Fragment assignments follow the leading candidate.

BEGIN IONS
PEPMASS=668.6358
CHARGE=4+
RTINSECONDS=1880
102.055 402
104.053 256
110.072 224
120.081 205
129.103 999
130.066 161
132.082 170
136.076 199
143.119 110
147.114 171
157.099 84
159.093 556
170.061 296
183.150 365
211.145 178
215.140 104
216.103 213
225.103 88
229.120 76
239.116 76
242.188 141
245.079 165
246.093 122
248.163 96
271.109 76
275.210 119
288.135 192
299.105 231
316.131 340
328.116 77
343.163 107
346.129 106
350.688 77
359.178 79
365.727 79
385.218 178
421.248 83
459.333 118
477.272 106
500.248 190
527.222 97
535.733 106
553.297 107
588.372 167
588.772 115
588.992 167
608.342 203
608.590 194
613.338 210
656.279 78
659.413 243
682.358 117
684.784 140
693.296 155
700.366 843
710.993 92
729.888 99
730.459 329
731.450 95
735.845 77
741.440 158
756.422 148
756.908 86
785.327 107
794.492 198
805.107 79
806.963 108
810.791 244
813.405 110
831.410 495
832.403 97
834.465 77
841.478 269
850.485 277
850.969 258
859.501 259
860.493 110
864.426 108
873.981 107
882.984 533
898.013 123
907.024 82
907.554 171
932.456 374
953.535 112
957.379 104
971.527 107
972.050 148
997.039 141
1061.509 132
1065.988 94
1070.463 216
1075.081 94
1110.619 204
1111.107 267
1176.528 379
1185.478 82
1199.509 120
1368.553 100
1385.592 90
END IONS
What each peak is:
y1 +K	147.114
y2 +K	275.210
y4 +AI	459.333
y5 +E	588.372
y6 +A	659.413
y7 +A	730.459
y7++	365.727
y8 +E	859.501
y14++	756.422
y16++ +GV	834.465
y17++ +P	882.984
y17+++	588.992
y19++ +DL	997.039
y21++ +GV	1075.081
y22++ +A	1110.619
y24+++ +PI	810.791
y24++++	608.342
b2 +KL	242.188
b8	794.492
b9 +L	907.554
b16++	806.963
b17++ +S	850.485
b18++ +L	907.024
b19++ +E	971.527
y1-H2O	129.103
y8-H2O	841.478
y8-H2O++	421.248
y17-H2O++	873.981
b18-H2O++	898.013
internal AGVD	343.163
Imm-E	102.055
Imm-H	110.072
y24++++ 13C	608.590
Top candidate: KLPIAGVDLPGVHTVDSLEAAEAIKK
Chance of being right: 0.99
Alternative assignments: none
Formula: C120H203N31O37 | Precursor error: +6.9 ppm | Explained intensity: 38% | Cleavages seen: 17 of 25 | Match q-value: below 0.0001 | From protein: Pyridine nucleotide-disulfide oxidoreductase (C3Y92_14575, A0A4P6HMG7) | Position in protein: 126-151 | Precursor neutral mass: 2670.514 Da
Probable second peptide in the scan: WEIDPSHAYNDGIDETMSIDHTK, charge 4, m/z 669.30; its peaks: y2 248.163, b2 316.131, y4 500.248, y5 613.338, y6 700.366, y7 831.410, y8 932.456, y9 1061.509, y10 1176.528, b12 1385.592

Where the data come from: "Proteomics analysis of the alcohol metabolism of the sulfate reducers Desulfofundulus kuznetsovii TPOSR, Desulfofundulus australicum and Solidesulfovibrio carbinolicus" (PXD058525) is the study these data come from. Experimental condition: material: cells; genotype: wild type; treatment: electron donor: methanol; dose: 20 mM; medium: sulfate basal medium with cobalt and vitamin B12; time: mid-exponential phase. enzyme=trypsin. How were the spectra acquired? On Orbitrap Exploris 480, using HCD.